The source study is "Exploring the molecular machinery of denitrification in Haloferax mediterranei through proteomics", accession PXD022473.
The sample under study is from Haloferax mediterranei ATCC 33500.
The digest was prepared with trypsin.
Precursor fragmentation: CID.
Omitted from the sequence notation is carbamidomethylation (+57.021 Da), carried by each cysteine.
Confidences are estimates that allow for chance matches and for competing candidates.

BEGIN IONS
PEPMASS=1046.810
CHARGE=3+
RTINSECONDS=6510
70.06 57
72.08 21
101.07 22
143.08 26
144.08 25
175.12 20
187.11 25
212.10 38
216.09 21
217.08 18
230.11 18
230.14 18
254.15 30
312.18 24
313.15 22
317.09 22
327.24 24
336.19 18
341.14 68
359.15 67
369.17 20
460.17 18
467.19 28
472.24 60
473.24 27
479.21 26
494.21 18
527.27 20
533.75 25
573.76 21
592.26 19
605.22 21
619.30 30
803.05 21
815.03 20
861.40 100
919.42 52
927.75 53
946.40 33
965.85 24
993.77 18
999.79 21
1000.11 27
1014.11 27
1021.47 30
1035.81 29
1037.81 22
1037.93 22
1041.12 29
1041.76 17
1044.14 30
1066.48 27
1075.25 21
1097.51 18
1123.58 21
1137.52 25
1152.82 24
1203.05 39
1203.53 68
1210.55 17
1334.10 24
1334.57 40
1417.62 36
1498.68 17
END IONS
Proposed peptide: (carb)-VSEIFDPDRWEPVDGSEAFDDITYHR
Probability: 90%
Other candidates: nothing close
Modified residues: carbamylation on the N-terminus
Chemical formula: C139H196N36O48
Calculated mass: 3137.4003 Da
Cleavages seen: 13 of 25
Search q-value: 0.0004
Source protein: 1,4-dihydroxy-2-naphthoyl-CoA synthase (menB, I3R4S7)
Observed mass: 3137.408 Da
Stretches of unproven order: P7-D8, R9-E11, P12-E17, D20-Y24
Assigned peaks:
| m/z | ion |
|---|---|
| 861.40 | y15^2+ |
| 341.14 | b3-H2O |
| 359.15 | b3 |
| 472.24 | b4 |
| 70.06 | immonium P |
| 919.42 | y7 |
| 1203.05 | y20^2+ |
| 212.10 | b2-H2O |
| 1417.62 | b11 |
| 946.40 | b8 |
| 619.30 | b5 |
| 1041.12 | precursor-NH3^3+ |
| 1066.48 | y8 |
| 473.24 | IFDP internal |
| 143.08 | b1 |
| 533.75 | y8^2+ |
| 1137.52 | y9 |
| 312.18 | y2 |
| 1334.10 | y22^2+ |
| 72.08 | immonium V |
| 175.12 | y1 |
| 369.17 | PVDG internal |
| 217.08 | SE internal |
| 230.11 | b2 |
| 336.19 | y5-H2O^2+ |
| 1498.68 | y25^2+ |